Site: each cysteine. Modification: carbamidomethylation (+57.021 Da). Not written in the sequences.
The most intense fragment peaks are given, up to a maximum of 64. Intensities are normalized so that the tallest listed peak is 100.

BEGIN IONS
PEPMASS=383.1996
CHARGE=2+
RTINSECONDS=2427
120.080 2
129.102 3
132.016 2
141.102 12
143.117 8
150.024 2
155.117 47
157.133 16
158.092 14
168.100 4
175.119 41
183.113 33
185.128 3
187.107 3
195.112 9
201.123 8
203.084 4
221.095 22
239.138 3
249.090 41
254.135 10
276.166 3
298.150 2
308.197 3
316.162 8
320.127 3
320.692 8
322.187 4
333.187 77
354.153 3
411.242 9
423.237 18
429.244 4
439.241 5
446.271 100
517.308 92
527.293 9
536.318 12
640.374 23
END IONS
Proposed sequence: M[+15.9949]TALSAR
Confidence: 95%
Modified residues: oxidation on M1
Calculated mass: 764.3851 Da
Error: -0.6 ppm
Explained intensity: 69%
Bond coverage: 4 of 6
From protein: Endonuclease III-like protein 1 (NTHL1, P78549)
Protein's organism: Homo sapiens
Order not fixed by the main ion series: M1-T2, S5-A6
What each peak is:
- int(AL-CO), 157.133
- y1-NH3, 158.092
- y1, 175.119
- int(LS-H2O), 183.113
- int(AL), 185.128
- int(LS), 201.123
- a2, 221.095
- b2, 249.090
- y3-NH3, 316.162
- b3, 320.127
- y3, 333.187
- y4-NH3, 429.244
- y4, 446.271
- y5, 517.308

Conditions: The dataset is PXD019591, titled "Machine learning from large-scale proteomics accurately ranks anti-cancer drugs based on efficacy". Taxon: Homo sapiens. Recorded for this sample: material: cancer cell line. For digestion, trypsin was used. The instrument used was Q Exactive Plus.